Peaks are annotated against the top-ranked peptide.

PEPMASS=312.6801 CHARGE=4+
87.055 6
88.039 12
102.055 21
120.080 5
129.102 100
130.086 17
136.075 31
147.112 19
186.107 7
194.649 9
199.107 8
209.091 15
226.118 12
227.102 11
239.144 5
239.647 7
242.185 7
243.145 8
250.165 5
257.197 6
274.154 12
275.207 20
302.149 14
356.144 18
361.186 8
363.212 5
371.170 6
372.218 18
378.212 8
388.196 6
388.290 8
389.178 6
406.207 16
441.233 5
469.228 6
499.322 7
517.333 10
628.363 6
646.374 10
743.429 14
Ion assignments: y1 147.112; y2 275.207; y3 388.290; y3^2+ 194.649; y4 517.333; y5 646.374; y6 743.429; y6^2+ 372.218; y1-18 129.102; y1-17 130.086; y2-18 257.197; y4-18 499.322; y4-18^2+ 250.165; y5-18 628.363; y6-18^2+ 363.212; internal-PEE 356.144; internal-NKY 406.207; internal-PEEI 469.228; imm N 87.055; imm E 102.055; imm Y 136.075
Hits:
  VNKYPEEIKK [near certain, 99%]
Modified residues: none; Monoisotopic mass: 1246.6921 Da; Precursor error: -0.7 ppm; Share of listed intensity explained: 69%; Bond coverage: 6 of 9; Protein match: ATPeF0D (MEDL_6716, A0A8S3Q7P2); Species: Mytilus edulis; Order not fixed by the main ion series: V1-Y4

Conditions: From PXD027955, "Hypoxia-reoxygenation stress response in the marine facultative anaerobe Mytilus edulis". organism=Mytilus edulis. Experimental condition: material: digestive gland mitochondria; extract: phosphoprotein enrichment; treatment: hypoxia-reoxygenation (10 min anoxia, 15 min reoxygenation). Cleaved with trypsin. The measurements were made on Q Exactive.